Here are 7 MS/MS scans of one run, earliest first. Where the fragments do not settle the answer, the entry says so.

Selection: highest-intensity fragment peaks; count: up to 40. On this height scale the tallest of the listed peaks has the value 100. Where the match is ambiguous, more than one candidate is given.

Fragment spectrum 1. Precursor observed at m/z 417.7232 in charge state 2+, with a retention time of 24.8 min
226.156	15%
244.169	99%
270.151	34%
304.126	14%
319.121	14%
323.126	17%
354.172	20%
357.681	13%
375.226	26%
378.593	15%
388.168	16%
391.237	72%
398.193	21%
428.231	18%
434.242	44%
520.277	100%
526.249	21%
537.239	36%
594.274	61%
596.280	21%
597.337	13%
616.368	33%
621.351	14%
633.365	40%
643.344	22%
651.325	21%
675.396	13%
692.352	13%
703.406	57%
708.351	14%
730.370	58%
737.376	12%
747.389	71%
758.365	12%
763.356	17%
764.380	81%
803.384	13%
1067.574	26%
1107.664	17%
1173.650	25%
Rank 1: SNIEFPK
Confidence: 90%
Share of listed intensity explained: 36%; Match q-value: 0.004; Precursor neutral mass: 833.432 Da; Residues whose order the peaks leave open: P6-K7
Fragment ions: y2-H2O at 226.156, y2 at 244.169, y3 at 391.237, y4 at 520.277, y5 at 633.365, y6-NH3 at 730.370, y6 at 747.389

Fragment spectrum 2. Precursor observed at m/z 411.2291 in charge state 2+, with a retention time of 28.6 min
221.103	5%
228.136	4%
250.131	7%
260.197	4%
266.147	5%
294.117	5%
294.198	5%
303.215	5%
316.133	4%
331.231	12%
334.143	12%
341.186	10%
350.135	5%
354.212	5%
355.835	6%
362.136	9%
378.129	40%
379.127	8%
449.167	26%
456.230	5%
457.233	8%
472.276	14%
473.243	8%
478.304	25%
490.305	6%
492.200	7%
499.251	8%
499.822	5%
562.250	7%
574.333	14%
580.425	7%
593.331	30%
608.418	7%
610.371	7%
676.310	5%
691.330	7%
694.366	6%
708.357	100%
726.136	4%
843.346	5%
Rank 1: IDDFALK
Confidence: 85%
Share of listed intensity explained: 54%; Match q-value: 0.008; Precursor neutral mass: 820.444 Da; Residues whose order the peaks leave open: L6-K7
Fragment ions: y2 at 260.197, y3 at 331.231, DDF internal at 378.129, DDFA internal at 449.167, y4 at 478.304, b5 at 562.250, y5 at 593.331, y6-NH3 at 691.330, y6 at 708.357

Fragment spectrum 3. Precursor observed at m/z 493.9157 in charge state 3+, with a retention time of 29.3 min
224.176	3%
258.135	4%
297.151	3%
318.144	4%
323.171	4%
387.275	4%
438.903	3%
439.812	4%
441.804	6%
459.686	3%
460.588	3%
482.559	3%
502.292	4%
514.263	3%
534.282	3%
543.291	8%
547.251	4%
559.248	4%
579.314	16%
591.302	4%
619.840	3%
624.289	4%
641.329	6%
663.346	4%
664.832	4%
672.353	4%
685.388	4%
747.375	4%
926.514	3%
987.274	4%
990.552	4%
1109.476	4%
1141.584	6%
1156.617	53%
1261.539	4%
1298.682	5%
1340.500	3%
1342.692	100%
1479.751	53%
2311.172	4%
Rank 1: no confident match
Precursor neutral mass: 1478.725 Da

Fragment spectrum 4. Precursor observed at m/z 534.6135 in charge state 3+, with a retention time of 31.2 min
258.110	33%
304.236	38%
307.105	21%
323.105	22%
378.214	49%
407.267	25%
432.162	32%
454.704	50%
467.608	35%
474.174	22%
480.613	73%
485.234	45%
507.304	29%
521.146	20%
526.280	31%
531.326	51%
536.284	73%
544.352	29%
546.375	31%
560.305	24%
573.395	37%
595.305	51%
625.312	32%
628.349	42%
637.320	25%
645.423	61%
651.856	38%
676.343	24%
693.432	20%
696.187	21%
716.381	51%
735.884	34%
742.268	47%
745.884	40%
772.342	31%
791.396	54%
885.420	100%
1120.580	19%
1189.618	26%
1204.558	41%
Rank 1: IGEIADTEELVKER
Confidence: 60%
Precursor neutral mass: 1600.819 Da
Fragment ions: y4 at 531.326, y10 2+ at 595.305, y11 2+ at 651.856, y12 2+ at 716.381, y13-H2O 2+ at 735.884, y10 at 1189.618

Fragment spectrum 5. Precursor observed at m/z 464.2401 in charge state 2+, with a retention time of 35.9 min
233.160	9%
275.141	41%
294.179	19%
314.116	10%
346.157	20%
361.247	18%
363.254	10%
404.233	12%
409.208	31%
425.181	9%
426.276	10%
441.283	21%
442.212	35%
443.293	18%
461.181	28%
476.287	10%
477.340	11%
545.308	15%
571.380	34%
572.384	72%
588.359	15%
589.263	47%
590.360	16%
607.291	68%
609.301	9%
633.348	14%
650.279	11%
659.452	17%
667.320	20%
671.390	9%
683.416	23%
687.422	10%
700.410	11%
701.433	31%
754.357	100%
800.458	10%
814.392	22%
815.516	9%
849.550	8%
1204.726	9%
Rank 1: none found
Precursor neutral mass: 926.466 Da

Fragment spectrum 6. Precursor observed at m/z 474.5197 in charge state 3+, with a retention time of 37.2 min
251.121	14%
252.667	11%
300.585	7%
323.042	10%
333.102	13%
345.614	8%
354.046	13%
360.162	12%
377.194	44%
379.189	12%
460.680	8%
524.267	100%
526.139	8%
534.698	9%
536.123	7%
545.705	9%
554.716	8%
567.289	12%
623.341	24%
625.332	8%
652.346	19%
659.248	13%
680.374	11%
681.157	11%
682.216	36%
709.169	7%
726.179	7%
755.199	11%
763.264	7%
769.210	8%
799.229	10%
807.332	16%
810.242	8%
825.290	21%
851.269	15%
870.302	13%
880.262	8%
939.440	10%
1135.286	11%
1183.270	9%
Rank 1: no peptide assigned
Precursor neutral mass: 1420.537 Da

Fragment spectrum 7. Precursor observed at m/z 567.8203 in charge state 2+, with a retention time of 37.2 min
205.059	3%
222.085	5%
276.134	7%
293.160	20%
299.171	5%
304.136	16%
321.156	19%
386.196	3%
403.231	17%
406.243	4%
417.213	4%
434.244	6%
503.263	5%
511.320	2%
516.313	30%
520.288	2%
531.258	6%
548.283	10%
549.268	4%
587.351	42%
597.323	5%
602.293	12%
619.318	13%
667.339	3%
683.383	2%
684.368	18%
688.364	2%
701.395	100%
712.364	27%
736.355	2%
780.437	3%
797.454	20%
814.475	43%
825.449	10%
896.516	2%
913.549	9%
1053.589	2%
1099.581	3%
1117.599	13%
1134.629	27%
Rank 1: KAYANGIELR
Confidence: 35%
Precursor neutral mass: 1133.626 Da
Fragment ions: a4 at 406.243, b4-NH3 at 417.213, b4 at 434.244, a5 at 520.288, b5-NH3 at 531.258, b5 at 548.283, y5 at 587.351, y6-H2O at 683.383, y6-NH3 at 684.368, y6 at 701.395, p at 1134.629

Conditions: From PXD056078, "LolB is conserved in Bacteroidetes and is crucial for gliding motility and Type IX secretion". The sample derives from Flavobacterium johnsoniae. The proteins had been digested by trypsin. Acquired on timsTOF Pro.